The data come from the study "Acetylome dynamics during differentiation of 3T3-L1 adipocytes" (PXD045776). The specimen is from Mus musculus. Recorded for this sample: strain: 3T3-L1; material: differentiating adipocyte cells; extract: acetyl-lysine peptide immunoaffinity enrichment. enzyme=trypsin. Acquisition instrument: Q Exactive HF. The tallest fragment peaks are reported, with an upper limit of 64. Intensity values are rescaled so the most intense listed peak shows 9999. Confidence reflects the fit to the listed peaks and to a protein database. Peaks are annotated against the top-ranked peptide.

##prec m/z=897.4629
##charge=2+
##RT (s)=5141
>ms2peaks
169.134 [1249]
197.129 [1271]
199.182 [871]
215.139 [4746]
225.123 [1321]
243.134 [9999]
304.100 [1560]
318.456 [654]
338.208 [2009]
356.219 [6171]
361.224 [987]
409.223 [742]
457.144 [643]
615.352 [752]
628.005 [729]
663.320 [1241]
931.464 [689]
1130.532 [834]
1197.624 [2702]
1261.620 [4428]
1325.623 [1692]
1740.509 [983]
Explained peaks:
y11: 1325.623
y11++: 663.320
b2: 243.134
b3: 356.219
y11-CH4SO: 1261.620
b2-H2O: 225.123
b3-H2O: 338.208
a2: 215.139
int PV-CO: 169.134
int PV: 197.129
Leading candidate: EILIPVFKNM(+15.99)ADAM(+15.99)K(+42.01)
P(correct): 0.40
Also possible: EILIPVFK(+42.01)NM(+15.99)ADAM(+15.99)K, probability 0.20